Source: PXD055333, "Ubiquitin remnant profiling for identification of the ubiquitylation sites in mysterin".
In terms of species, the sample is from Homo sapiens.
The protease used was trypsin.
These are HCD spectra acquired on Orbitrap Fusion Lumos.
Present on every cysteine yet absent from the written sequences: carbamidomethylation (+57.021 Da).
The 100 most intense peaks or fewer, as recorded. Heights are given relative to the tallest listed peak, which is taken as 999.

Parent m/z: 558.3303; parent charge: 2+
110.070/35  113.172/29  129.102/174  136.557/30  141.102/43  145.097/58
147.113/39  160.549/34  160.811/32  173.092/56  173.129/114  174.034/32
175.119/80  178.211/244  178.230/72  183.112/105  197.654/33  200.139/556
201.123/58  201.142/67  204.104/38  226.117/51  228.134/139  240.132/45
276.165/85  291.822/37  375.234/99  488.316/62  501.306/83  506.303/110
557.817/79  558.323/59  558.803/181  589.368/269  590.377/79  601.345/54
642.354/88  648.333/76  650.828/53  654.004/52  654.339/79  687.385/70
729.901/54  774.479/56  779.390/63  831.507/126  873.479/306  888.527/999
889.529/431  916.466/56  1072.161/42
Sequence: NIGK(+114.04)TLVTR (99%)
Molecular formula: C47H86N16O15; Bond coverage: 8 of 8; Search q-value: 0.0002; From protein: Small ribosomal subunit protein eS1 (RPS3A, P61247); Location: 43-51; Order not fixed by the main ion series: none
Peak labels: 173.129 = int(VT-28), 175.119 = y(1), 183.112 = int(VT-18), 200.139 = a(2), 201.123 = int(VT), 201.142 = a(2) iso1, 228.134 = b(2), 276.165 = y(2), 375.234 = y(3), 488.316 = y(4), 501.306 = y(8)^2+, 589.368 = y(5), 831.507 = y(6), 888.527 = y(7), 889.529 = y(7) iso1